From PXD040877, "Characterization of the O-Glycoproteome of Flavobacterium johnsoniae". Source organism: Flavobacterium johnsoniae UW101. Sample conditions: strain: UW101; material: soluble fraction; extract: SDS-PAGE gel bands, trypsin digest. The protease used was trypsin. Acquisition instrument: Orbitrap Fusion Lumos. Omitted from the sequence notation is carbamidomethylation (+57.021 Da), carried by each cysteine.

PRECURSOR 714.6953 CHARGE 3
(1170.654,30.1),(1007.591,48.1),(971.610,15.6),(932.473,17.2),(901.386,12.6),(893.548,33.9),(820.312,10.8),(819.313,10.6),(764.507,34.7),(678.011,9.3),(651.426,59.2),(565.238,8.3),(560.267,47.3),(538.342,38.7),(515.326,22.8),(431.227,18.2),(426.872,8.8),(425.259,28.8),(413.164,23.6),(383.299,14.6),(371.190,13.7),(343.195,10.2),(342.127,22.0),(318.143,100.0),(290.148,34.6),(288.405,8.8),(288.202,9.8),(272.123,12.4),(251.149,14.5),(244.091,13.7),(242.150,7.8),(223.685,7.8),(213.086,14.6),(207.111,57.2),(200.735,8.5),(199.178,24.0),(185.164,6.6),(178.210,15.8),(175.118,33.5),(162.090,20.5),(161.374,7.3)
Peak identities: 162.090 -> a1; 175.118 -> y1; 213.086 -> internal-PD; 242.150 -> internal-QI; 244.091 -> internal-NE; 251.149 -> internal-LH; 288.202 -> y2; 290.148 -> a2; 318.143 -> b2; 342.127 -> internal-EPD; 371.190 -> internal-QIE; 413.164 -> internal-PDEA; 425.259 -> y3; 431.227 -> b3; 538.342 -> y4; 560.267 -> b4; 651.426 -> y5; 764.507 -> y6; 893.548 -> y7; 901.386 -> b7; 1007.591 -> y8; 1170.654 -> y9
Hits:
1. [Delta:H(2)C(2)]-YQIEPDEAYNEIILHIR (confidence 90%)
Monoisotopic mass: 2141.0793 Da
Error: -7.1 ppm
Intensity explained: 70%
Bonds covered: 13 of 16
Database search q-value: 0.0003
Protein: Nicotinate-nucleotide adenylyltransferase (Fjoh_2441, A5FH54)
Residues the ladder does not order: Y1-Q2, P5-E7